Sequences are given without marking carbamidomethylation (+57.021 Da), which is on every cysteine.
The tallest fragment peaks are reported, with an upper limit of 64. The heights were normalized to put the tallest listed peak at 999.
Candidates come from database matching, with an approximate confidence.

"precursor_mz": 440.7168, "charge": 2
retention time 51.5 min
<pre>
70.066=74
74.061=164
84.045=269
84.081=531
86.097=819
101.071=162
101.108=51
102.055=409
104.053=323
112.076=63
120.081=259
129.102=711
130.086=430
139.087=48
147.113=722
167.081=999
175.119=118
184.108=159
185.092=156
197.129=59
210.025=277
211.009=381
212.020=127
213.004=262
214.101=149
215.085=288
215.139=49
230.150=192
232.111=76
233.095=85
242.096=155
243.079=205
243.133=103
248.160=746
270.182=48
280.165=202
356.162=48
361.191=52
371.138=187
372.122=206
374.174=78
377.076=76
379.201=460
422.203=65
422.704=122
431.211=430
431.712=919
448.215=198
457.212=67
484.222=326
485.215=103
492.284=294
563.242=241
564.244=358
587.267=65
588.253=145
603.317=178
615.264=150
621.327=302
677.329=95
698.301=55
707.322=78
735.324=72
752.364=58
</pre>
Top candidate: QMELMTK
Match confidence: firm, 99%
Modified residues: none | Matched intensity: 64% | Neutral mass: 879.419 Da | Order not fixed by the main ion series: none
Explained peaks: 147.113 y1; 248.160 y2; 379.201 y3; 492.284 y4; 621.327 y5; 752.364 y6; 129.102 y1-H2O; 130.086 y1-NH3; 230.150 y2-H2O; 361.191 y3-H2O; 603.317 y5-H2O; 242.096 b2-H2O; 243.079 b2-NH3; 371.138 b3-H2O; 372.122 b3-NH3; 484.222 b4-H2O; 615.264 b5-H2O; 101.071 a1; 232.111 a2; 431.712 prec-H2O(2+); 215.085 int(MT-H2O); 215.139 int(EL-CO); 233.095 int(MT); 243.133 int(EL); 356.162 int(MEL-H2O); 374.174 int(MEL); 74.061 imm(T); 84.045 imm(E-H2O); 84.081 imm(K-NH3); 86.097 imm(L/I); 101.108 imm(K); 102.055 imm(E); 104.053 imm(M)

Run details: This sample is of Drosophila melanogaster origin. Experimental condition: material: whole adult flies; extract: anti-GFP immunoprecipitate. Peptides were generated by digestion with trypsin. Run on Q Exactive.